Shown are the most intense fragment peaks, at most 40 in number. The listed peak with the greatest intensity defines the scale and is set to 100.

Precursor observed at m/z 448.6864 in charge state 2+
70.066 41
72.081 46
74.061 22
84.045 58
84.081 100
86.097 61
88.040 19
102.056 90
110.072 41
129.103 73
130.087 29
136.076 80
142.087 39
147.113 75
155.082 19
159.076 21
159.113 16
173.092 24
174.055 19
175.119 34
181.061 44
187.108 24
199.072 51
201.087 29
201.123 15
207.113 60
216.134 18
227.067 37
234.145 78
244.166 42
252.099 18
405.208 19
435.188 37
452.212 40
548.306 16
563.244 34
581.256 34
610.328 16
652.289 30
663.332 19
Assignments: 147.113 y1 +K, 234.145 y2 +S, 452.212 y3 +W[Dioxidation], 581.256 y4 +E, 652.289 y5 +A, 129.103 y1-H2O, 130.087 y1-NH3, 216.134 y2-H2O, 435.188 y3-NH3, 563.244 y4-H2O, 227.067 b2-H2O, 102.056 a1, 84.045 imm E-H2O, 84.081 imm K-NH3, 88.040 imm D
Proposed sequence: EDAEW[Dioxidation]SK 90%
Calculated monoisotopic mass: 895.3559 Da; Error: +2.6 ppm; Stretches of unproven order: E1-D2

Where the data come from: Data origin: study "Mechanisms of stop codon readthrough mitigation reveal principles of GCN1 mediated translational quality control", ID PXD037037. Organisms in this study: Caenorhabditis elegans and Homo sapiens. For digestion, trypsin was used. Fragment spectra were generated by HCD and measured on Q Exactive HF.